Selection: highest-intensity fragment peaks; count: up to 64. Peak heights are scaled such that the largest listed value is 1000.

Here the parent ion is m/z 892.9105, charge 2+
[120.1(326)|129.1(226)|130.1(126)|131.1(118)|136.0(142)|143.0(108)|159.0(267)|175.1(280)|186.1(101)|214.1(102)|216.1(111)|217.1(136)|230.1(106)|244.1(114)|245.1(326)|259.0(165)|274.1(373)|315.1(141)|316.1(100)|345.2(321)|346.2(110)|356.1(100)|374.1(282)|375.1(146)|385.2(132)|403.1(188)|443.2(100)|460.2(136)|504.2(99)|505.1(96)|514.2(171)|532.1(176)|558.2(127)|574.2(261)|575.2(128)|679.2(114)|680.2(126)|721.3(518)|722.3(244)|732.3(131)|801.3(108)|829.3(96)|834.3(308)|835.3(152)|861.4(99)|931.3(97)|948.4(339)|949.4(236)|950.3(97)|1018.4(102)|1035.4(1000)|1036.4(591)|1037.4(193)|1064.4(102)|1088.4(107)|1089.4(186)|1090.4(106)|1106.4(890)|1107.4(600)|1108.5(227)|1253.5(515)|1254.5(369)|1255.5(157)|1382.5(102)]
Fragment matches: 175.1 [y1] | 274.1 [y2] | 345.2 [y3] | 460.2 [y4] | 574.2 [y5] | 721.3 [y6] | 834.3 [y7] | 948.4 [y8] | 1035.4 [y9] | 1106.4 [y10] | 1253.5 [y11] | 1382.5 [y12] | 159.0 [b2] | 403.1 [b4] | 532.1 [b5] | 679.2 [b6] | 1064.4 [b10] | 443.2 [y4-17] | 931.3 [y8-17] | 1018.4 [y9-17] | 385.2 [b4-18] | 514.2 [b5-18] | 732.3 [b7-18] | 504.2 [a5] | 120.1 [imm F] | 575.2 [y5+i] | 835.3 [y7+i] | 949.4 [y8+i] | 1036.4 [y9+i] | 1107.4 [y10+i] | 1254.5 [y11+i]
What it could be:
1) SADEEFASNLFNDAVR - 0.99
Mods: none | Molecular formula: C76H113N21O29 | Cleavages seen: 13 of 15 | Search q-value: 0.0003 | Species: Exaiptasia diaphana | Measured neutral mass: 1783.806 Da

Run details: Species of origin: Exaiptasia diaphana. Experimental condition: material: host tissue fraction (symbionts removed). Protein cleavage by trypsin. Mass spectrometer Orbitrap Fusion Lumos, fragmentation HCD. Fragments were measured at unit resolution, so match them within 0.5 m/z.